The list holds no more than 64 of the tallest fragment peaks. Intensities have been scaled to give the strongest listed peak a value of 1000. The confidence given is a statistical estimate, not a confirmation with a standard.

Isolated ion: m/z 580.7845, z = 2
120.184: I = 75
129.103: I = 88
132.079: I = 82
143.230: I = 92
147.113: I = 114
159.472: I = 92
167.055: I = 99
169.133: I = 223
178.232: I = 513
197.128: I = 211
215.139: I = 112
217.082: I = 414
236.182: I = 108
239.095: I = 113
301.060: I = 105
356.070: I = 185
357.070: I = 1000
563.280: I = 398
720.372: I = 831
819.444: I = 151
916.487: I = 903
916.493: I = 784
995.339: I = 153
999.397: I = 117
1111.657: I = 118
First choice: DEPVTC[Carbamidomethyl]QLAK - 90%
Elemental formula: C48H81N13O18S
Mass error: +0.1 ppm
Bonds covered: 4 of 9
Order not fixed by the main ion series: D1-E2, T5-A9
Peak annotations: 129.103 (y1-H2O) | 147.113 (y1) | 217.082 (a2) | 720.372 (y6) | 819.444 (y7) | 916.493 (y8)

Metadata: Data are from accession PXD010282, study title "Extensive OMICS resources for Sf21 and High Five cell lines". Species in the dataset: Spodoptera frugiperda and Trichoplusia ni. Conditions of this sample: strain: High Five; material: cells; extract: tryptic peptides, high pH reversed-phase prefractionated; method: MaxQuant Andromeda peak list, HCD FTMS. Protein cleavage by trypsin. Charge deconvolution was applied to those fragments whose charge was readable.